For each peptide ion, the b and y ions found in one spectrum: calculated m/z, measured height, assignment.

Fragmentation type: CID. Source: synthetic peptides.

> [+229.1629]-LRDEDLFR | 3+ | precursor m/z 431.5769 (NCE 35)
175.119,30 [y1] 218.139,2 [y3++] 250.181,13 [b2++] 307.695,100 [b3++] 322.187,28 [y2] 340.174,2 [y5++]
343.254,15 [b1] 372.216,67 [b4++] 435.271,25 [y3] 475.738,4 [y7++] 486.272,45 [b6++] 499.355,1 [b2]
550.298,42 [y4] 559.806,89 [b7++] 679.341,21 [y5] 794.368,5 [y6] 971.536,3 [b6]

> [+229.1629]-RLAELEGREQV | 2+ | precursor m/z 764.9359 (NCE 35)
386.271,19 [b1] 471.285,12 [b6++] 499.355,4 [b2] 570.393,15 [b3] 572.304,8 [y10++] 577.846,38 [b8++]
588.310,100 [y5] 642.367,73 [b9++] 699.435,65 [b4] 706.396,100 [b10++] 717.353,19 [y6] 812.519,12 [b5]
830.437,46 [y7] 941.562,88 [b6] 959.479,4 [y8] 998.583,4 [b7] 1030.516,12 [y9] 1143.600,35 [y10]

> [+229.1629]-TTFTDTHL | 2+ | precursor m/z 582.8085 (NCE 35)
269.161,16 [y2] 331.218,2 [b1] 370.208,53 [y3] 432.266,2 [b2] 485.235,2 [y4] 517.261,100 [b7++]
680.382,2 [b4] 795.409,96 [b5] 834.399,1 [y7] 896.456,50 [b6]

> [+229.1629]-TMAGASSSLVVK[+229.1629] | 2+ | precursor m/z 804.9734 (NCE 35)
331.218,34 [b1] 376.276,100 [y1] 462.258,49 [b2] 475.344,93 [y2] 533.295,55 [b3] 574.413,59 [y3]
590.317,45 [b4] 661.354,66 [b5] 687.497,30 [y4] 748.386,36 [b6] 774.529,38 [y5] 835.418,22 [b7]
861.561,37 [y6] 922.450,33 [b8] 948.593,76 [y7] 1019.630,22 [y8] 1035.534,55 [b9] 1076.651,80 [y9]
1134.603,99 [b10] 1147.688,65 [y10] 1233.671,66 [b11] 1278.729,45 [y11]

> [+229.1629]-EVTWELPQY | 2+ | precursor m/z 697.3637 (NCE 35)
310.140,1 [y2] 407.193,62 [y3] 458.281,1 [b2] 520.277,9 [y4] 559.329,2 [b3] 649.319,2 [y5]
745.408,3 [b4] 835.398,1 [y6] 874.451,12 [b5] 987.535,100 [b6] 1212.646,1 [b8]

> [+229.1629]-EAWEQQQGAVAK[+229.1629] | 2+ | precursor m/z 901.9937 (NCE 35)
359.213,41 [b1] 376.276,62 [y1] 430.250,52 [b2] 447.313,90 [y2] 546.381,47 [y3] 616.329,53 [b3]
617.418,37 [y4] 674.440,98 [y5] 745.372,100 [b4] 802.498,46 [y6] 873.430,64 [b5] 930.557,38 [y7]
1001.489,59 [b6] 1058.616,62 [y8] 1129.548,54 [b7] 1186.569,21 [b8] 1187.658,66 [y9] 1257.606,54 [b9]
1356.675,75 [b10] 1373.737,39 [y10] 1427.712,43 [b11] 1444.775,36 [y11]

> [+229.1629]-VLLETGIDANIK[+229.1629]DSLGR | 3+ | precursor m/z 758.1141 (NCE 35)
329.239,10 [b1] 345.224,1 [y3] 432.257,40 [y4] 442.323,9 [b2] 452.774,1 [y6++] 509.316,3 [y7++]
547.283,4 [y5] 555.407,8 [b3] 566.338,3 [y8++] 601.856,100 [y9++] 659.370,5 [y10++] 684.449,18 [b4]
715.912,3 [y11++] 744.423,7 [y12++] 785.497,6 [b5] 794.946,20 [y13++] 842.518,7 [b6] 859.468,8 [y14++]
863.529,6 [b12++] 904.541,2 [y6] 916.010,15 [y15++] 921.043,66 [b13++] 955.603,5 [b7] 964.559,6 [b14++]
972.552,31 [y16++] 1017.625,1 [y7] 1021.101,3 [b15++] 1049.612,19 [b16++] 1070.630,30 [b8] 1141.667,2 [b9]
1202.705,2 [y9] 1255.710,1 [b10] 1317.732,1 [y10]

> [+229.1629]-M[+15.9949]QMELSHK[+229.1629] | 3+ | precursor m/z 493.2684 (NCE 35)
257.171,88 [y2++] 300.687,67 [y3++] 357.229,38 [y4++] 376.276,100 [y1] 377.206,22 [b1] 421.750,3 [y5++]
513.335,81 [y2] 551.765,14 [b7++] 600.367,99 [y3] 636.305,13 [b3] 713.451,11 [y4] 765.347,67 [b4]
842.493,2 [y5] 878.431,20 [b5] 965.463,26 [b6]

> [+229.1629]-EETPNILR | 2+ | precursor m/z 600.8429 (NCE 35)
175.119,19 [y1] 288.203,6 [y2] 359.213,38 [b1] 401.287,8 [y3] 488.255,100 [b2] 515.330,3 [y4]
589.303,66 [b3] 612.383,36 [y5] 686.356,2 [b4] 713.430,92 [y6] 800.399,90 [b5] 842.473,52 [y7]
913.483,92 [b6] 1026.567,86 [b7]